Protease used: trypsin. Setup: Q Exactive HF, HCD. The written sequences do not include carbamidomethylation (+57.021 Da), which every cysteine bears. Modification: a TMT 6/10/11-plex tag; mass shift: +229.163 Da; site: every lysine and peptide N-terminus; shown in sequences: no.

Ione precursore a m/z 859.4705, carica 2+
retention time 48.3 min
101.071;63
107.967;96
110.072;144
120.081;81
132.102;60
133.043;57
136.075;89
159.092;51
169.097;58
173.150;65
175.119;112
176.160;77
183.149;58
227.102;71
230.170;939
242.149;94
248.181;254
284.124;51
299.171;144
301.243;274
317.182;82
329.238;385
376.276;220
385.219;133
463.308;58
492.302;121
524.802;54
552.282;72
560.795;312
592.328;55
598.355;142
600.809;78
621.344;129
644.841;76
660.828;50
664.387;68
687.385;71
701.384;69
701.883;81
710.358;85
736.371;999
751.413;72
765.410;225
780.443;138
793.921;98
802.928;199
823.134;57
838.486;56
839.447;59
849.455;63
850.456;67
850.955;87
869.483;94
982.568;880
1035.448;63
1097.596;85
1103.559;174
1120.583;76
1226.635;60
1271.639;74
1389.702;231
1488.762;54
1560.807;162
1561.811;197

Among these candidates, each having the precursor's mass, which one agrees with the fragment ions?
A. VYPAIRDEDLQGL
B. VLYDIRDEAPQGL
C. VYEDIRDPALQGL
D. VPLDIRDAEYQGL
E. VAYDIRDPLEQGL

Answer: C

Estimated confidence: 99%
Labelled peaks:
132.102 y1
317.182 y3
598.355 y6
869.483 y8
982.568 y9
1097.596 y10
1226.635 y11
1389.702 y12
329.238 b1
492.302 b2
621.344 b3
736.371 b4
849.455 b5
1120.583 b7
560.795 b7^2+
644.841 b9^2+
701.384 b10^2+
765.410 b11^2+
793.921 b12^2+
299.171 y3-H2O
1103.559 b7-NH3
552.282 b7-NH3^2+
600.809 b8-NH3^2+
1271.639 b9-NH3
301.243 a1
850.456 parent-H2O^2+
850.955 parent-NH3^2+
169.097 int PA
242.149 int LQ
284.124 int DPA
385.219 int DIR
101.071 Imm-Q
136.075 Imm-Y
230.170 tag ion
701.883 b10^2+ isotope